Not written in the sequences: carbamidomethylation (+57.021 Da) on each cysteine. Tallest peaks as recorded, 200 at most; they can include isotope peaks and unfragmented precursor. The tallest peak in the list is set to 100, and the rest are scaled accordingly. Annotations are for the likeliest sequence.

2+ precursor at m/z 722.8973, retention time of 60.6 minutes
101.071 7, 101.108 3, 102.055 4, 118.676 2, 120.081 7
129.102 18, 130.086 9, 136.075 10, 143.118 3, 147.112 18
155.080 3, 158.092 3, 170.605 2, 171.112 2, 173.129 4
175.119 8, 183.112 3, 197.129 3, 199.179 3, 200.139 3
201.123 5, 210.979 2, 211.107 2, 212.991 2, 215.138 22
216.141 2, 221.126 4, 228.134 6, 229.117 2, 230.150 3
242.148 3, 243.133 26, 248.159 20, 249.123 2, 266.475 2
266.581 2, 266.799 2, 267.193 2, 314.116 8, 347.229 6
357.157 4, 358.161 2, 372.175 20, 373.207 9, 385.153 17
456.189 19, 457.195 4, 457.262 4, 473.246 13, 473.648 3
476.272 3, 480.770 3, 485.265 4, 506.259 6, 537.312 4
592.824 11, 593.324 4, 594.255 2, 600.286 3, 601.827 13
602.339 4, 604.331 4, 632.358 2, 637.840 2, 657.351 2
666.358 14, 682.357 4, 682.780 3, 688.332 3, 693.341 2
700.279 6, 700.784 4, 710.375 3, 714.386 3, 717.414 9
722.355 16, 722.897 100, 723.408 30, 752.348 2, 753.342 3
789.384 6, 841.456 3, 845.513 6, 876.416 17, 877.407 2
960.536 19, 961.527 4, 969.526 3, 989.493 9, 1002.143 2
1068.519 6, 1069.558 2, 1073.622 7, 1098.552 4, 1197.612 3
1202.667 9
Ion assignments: y1 +K (147.11) | y2 +T (248.16) | y3 +V (347.23) | y4 +E (476.27) | y5 +Q (604.33) | y6 +L (717.41) | y7 +K (845.51) | y8 +D (960.54) | y8²⁺ (480.77) | y9 +I (1073.62) | y9²⁺ (537.31) | y10 +E (1202.67) | y10²⁺ (601.83) | y11²⁺ +E (666.36) | b2 +LE (243.13) | b3 +E (372.18) | b4 +I (485.27) | b5 +D (600.29) | b7 +KL (841.46) | b8 +Q (969.53) | b9 +E (1098.55) | y1-H2O (129.10) | y1-NH3 (130.09) | y2-H2O (230.15) | y10-H2O²⁺ (592.82) | y11-H2O²⁺ (657.35) | b6-H2O (710.38) | a2 (215.14) | prec-NH3²⁺ (714.39) | prec²⁺ (722.90) | int. VT-CO (173.13) | int. VT-H2O (183.11) | int. VT (201.12) | int. ID (229.12) | int. LQ (242.15) | int. EID (358.16) | immonium Q (101.07) | immonium K (101.11) | immonium E (102.06) | a2+i (216.14) | y10-H2O²⁺+i (593.32)
Best candidate: LEEIDKLQEVTK [0.99]
Modifications: none | Formula: C63H109N15O23 | Error: -1.4 ppm | Share of listed intensity explained: 58% | Backbone bonds with an ion: 11 of 11 | Residues whose order the peaks leave open: none

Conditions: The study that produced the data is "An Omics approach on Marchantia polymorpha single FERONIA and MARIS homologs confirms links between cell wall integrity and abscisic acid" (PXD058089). Sampled organism(s): Marchantia polymorpha. Sample details: run type: fraction series; material: thallus with rhizoids; pooled conditions: Tak-1, Tak-2, Mpfer-1, Mpmri-1; extract: strong cation exchange fractionation; fraction: SCX fraction 5. Proteins were subjected to digestion with trypsin. Recorded with HCD fragmentation (instrument: Q Exactive Plus).